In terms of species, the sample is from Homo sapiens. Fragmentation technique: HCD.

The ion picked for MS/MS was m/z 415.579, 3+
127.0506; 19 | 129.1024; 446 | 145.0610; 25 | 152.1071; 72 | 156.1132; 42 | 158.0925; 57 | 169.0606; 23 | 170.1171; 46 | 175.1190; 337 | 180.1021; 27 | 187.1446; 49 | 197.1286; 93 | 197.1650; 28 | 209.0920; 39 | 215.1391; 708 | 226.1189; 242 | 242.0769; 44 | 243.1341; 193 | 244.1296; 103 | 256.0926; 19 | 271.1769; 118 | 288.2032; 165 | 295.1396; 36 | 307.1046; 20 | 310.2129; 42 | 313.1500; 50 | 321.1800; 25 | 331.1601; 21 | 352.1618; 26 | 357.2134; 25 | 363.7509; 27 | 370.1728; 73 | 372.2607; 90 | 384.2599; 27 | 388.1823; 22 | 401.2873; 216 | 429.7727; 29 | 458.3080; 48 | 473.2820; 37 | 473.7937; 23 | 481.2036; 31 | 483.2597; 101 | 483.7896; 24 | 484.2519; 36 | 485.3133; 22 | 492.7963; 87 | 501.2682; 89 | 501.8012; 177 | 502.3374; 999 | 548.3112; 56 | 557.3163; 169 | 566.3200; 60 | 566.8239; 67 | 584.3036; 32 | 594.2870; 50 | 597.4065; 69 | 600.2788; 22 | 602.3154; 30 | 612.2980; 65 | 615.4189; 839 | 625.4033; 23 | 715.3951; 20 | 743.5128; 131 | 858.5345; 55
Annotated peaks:
int. GS-H2O: 127.0506
int. GS: 145.0610
y1-NH3: 158.0925
y1: 175.1190
a2: 215.1391
b2: 243.1341
int. DK: 244.1296
y2-NH3: 271.1769
y2: 288.2032
int. SDK-H2O: 313.1500
int. SDK: 331.1601
int. DKL: 357.2134
y6-NH3++: 363.7509
y6++: 372.2607
y3-NH3: 384.2599
int. GSDK: 388.1823
y3: 401.2873
y7++: 429.7727
y4-NH3: 485.3133
y9-H2O++: 492.7963
y9++: 501.8012
y4: 502.3374
y10-H2O++: 557.3163
y10++: 566.3200
y10++ M+1: 566.8239
y5-H2O: 597.4065
b6-H2O: 612.2980
y5: 615.4189
y6: 743.5128
y7: 858.5345
Peptide: LEGSDKLTILR
Confidence: high
PTMs: none; Theoretical neutral mass: 1243.7136 Da; Cleavages seen: 9 of 10; Residues whose order the peaks leave open: G3-S4